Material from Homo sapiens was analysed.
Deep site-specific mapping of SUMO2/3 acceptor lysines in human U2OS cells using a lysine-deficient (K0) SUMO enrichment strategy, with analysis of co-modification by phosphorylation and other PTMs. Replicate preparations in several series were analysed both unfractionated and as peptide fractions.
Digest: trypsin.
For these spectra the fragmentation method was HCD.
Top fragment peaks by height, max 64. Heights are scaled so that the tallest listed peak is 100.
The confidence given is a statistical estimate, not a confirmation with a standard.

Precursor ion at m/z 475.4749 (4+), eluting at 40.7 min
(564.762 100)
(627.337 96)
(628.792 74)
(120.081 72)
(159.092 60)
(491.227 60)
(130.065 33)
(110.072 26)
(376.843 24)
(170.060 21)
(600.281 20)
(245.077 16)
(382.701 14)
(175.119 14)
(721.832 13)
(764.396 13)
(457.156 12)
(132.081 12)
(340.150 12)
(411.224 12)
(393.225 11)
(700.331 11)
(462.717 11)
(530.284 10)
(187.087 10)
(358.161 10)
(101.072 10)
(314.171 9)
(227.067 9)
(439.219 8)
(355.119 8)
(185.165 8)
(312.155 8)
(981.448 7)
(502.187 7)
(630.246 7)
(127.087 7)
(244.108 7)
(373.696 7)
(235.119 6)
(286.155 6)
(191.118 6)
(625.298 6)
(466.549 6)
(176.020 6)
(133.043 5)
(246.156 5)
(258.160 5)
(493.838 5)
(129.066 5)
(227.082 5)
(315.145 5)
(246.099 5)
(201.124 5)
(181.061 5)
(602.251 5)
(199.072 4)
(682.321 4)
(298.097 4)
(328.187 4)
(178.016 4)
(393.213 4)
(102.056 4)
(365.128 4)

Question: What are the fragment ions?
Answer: internal GA-CO 101.07; a(1) 102.06; imm(H) 110.07; imm(F) 120.08; internal GA 129.07; imm(C(cam)) 133.04; imm(W) 159.09; y(1) 175.12; b(2)-H2O 227.07; internal HP 235.12; internal WG 244.11; b(2) 245.08; y(2) 246.16; internal VW-CO 258.16; internal VW 286.16; internal C[Carbamidomethyl]H 298.10; y(5)++ 314.17; internal WGA 315.15; internal DLV 328.19; b(3)-H2O 340.15; internal GC[Carbamidomethyl]H 355.12; b(3) 358.16; internal FGC[Carbamidomethyl] 365.13; y(9)+++ 376.84; y(6)++ 382.70; y(3) 393.23; b(4)-H2O 439.22; y(7)++ 462.72; y(8)++ 491.23; internal FGC[Carbamidomethyl]H 502.19; y(4) 530.28; y(9)++ 564.76; y(10)++ 600.28; b(5)-H2O 625.30; y(5) 627.34; y(11)++ 628.79; b(6)-H2O 682.32; b(6) 700.33; y(12)++ 721.83; y(6) 764.40; y(8) 981.45

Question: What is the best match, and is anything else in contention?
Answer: EDLVWGAFGC[Carbamidomethyl]HPHFAR
Confidence in the match: 0.99

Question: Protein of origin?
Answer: 3'-5' RNA nuclease TATDN2 (TATDN2, Q93075), residues 554 to 569.

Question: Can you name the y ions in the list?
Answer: y1, y2, y3, y4, y5, y6, y7, y8, y9, y10, y11 and y12.

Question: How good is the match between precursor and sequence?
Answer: With a calculated m/z of 475.4743, the error comes to +1.2 ppm.

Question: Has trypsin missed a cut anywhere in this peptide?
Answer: There are none.